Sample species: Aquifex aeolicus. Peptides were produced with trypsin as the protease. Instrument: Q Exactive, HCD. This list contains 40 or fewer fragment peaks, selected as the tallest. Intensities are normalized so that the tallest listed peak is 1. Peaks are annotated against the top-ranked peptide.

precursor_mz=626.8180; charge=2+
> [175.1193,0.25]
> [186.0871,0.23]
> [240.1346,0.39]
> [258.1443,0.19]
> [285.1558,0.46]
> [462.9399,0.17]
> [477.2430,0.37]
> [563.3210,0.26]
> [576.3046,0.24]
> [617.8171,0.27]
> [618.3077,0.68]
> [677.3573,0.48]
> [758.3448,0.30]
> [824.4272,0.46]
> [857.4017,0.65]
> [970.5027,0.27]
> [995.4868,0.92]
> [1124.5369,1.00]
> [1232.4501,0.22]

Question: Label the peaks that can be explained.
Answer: 175.1193 y1, 477.2430 y5, 576.3046 y6, 677.3573 y7, 824.4272 y8, 995.4868 y10, 1124.5369 y11, 258.1443 b2, 240.1346 b2-H2O, 617.8171 precursor-H2O(2+), 618.3077 precursor-NH3(2+)

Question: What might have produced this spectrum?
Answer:
- KEGNFTVTSGGR, high, 99%

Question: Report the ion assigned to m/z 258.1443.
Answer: That peak, m/z 258.1443, is b2: the first 2 residues (KE), charge 1+.

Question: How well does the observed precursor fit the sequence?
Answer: Against the calculated m/z of 626.8177, the error is +0.5 ppm.

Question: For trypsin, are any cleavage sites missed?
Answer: Number missed: 1, directly after K1.

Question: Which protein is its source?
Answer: Phosphoribosylamine--glycine ligase (purD, O66949), residues 367 to 378.